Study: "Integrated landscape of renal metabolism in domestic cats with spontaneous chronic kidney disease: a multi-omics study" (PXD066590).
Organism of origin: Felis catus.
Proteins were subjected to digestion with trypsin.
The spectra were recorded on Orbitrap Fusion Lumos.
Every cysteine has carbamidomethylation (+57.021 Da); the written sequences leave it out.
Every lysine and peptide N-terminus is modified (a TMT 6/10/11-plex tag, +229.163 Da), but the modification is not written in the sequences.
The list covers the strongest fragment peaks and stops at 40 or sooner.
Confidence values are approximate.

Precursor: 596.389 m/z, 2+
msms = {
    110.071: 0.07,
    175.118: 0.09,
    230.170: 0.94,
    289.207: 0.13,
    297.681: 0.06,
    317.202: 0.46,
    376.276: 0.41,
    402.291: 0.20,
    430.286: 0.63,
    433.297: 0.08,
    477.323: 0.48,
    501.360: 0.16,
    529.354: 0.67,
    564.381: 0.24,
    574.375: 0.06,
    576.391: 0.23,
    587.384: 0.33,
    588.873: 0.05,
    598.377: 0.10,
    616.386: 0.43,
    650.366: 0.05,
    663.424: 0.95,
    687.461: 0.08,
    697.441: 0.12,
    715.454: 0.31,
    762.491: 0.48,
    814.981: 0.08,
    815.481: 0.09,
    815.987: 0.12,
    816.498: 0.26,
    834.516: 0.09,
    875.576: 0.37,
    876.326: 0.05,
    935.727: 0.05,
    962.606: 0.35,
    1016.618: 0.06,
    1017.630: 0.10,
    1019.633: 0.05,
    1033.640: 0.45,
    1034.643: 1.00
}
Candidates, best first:
  SLVSVTK: very high
Molecular formula: C48[13C]8H100N10[15N]2O15; Backbone bonds with an ion: 6 of 6; From protein: Histidine kinase/HSP90-like ATPase domain-containing protein (HSP90AB1, A0ABI7XV76); Protein positions: 516-522; Order taken from the database: none
Fragment annotation: 376.276 is y1 | 477.323 is y2 | 576.391 is y3 | 663.424 is y4 | 762.491 is y5 | 875.576 is y6 | 317.202 is b1 | 430.286 is b2 | 529.354 is b3 | 616.386 is b4 | 715.454 is b5 | 816.498 is b6 | 598.377 is b4-H2O | 697.441 is b5-H2O | 289.207 is a1 | 402.291 is a2 | 501.360 is a3 | 687.461 is a5 | 587.384 is parent-H2O 2+ | 230.170 is intact tag